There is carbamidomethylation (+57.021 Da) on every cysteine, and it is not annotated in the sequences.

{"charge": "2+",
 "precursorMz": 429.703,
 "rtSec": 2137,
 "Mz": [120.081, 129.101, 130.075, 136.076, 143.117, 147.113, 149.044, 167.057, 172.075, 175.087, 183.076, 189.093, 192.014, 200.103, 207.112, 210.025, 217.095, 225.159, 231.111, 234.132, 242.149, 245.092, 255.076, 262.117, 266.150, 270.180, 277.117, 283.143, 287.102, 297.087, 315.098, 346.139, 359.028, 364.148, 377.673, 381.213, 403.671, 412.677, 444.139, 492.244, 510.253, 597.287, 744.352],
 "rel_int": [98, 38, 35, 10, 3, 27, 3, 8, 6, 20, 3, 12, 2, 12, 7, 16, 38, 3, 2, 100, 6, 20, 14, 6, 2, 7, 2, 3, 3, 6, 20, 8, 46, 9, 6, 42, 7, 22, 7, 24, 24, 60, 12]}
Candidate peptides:
- NFSEFSK	0.99
Molecular formula: C39H55N9O13
Explained intensity: 46%
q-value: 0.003
From protein: High mobility group protein B1 (HMGB1, P09429)
Observed mass: 857.391 Da
Cleavage: one end was not made by the enzyme
Order not shown by the fragments: F5-S6
Peak annotations: 120.081 = Imm-F, 129.101 = y1-H2O, 147.113 = y1, 245.092 = b2-NH3, 262.117 = b2, 346.139 = FSE-H2O internal, 364.148 = FSE internal, 381.213 = y3, 492.244 = y4-H2O, 510.253 = y4, 597.287 = y5, 744.352 = y6

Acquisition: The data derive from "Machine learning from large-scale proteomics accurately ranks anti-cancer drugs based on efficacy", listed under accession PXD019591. In terms of species, the sample is from Homo sapiens. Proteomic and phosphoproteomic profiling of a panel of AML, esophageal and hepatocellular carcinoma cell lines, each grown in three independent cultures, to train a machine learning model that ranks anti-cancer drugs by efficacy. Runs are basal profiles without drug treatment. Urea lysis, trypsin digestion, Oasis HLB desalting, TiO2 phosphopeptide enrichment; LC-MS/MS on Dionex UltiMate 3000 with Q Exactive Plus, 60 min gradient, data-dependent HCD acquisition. Experimental condition: material: cancer cell line. Protease for the digest: trypsin. Source instrument: Q Exactive Plus.